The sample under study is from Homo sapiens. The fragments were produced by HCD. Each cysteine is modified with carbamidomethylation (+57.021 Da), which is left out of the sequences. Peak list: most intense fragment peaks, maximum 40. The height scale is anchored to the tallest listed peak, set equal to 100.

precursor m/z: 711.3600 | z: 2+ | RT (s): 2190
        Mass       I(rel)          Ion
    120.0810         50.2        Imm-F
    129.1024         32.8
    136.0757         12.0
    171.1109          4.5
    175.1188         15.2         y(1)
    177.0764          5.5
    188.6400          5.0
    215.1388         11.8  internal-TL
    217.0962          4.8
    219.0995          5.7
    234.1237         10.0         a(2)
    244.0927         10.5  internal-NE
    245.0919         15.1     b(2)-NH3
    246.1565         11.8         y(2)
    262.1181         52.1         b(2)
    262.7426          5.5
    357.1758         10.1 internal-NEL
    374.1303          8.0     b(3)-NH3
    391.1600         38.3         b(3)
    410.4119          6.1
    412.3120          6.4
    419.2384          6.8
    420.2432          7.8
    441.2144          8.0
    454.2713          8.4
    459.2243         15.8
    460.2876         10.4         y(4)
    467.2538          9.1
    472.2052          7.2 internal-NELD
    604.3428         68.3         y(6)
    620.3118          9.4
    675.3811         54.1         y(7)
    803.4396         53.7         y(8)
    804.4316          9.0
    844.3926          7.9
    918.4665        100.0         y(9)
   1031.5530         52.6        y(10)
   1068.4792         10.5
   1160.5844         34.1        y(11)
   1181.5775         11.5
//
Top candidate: FNELDQAGSTLAR
Match confidence: fairly confident
Could also be: none
Precursor error: +7.6 ppm; Share of listed intensity explained: 76%; Bonds covered: 9 of 12; Protein match: Heme oxygenase 2 (HMOX2, P30519); Organism: Homo sapiens